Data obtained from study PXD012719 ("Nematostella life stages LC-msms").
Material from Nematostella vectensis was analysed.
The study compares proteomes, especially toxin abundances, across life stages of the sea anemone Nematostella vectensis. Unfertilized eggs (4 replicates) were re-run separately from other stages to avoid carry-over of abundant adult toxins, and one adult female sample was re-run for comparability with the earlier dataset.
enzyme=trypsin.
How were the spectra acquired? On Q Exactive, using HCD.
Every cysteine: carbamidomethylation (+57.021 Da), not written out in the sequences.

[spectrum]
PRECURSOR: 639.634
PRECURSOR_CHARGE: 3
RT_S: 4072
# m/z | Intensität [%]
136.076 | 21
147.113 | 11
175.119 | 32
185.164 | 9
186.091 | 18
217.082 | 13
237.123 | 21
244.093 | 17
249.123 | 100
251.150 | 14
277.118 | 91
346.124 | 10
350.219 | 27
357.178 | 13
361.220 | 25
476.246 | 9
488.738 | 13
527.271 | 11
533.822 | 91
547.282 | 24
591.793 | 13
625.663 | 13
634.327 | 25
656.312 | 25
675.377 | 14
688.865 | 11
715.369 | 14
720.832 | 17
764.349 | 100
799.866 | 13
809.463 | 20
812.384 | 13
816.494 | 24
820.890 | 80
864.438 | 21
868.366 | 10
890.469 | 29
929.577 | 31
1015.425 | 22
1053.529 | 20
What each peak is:
175.119: y1+
361.220: y3+
476.246: y4+
547.282: y5+
675.377: y6+
890.469: y8+
1053.529: y9+
527.271: y9++
591.793: y10++
656.312: y11++
720.832: y12++
764.349: y13++
820.890: y14++
277.118: b2+
812.384: y14-NH3++
249.123: a2+
217.082: SE internal
346.124: SEE internal
136.076: immonium Y
Matches:
1. FEISEEEYSQKADSVR (99%)
Mods: none | Calculated mass: 1915.8800 Da | Share of listed intensity explained: 60% | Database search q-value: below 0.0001 | Source protein: CAP-Gly domain-containing protein (NEMVEDRAFT_v1g186704, A7S7S7) | Observed mass: 1915.880 Da | Residues whose order the peaks leave open: F1-E2, S9-Q10, S14-V15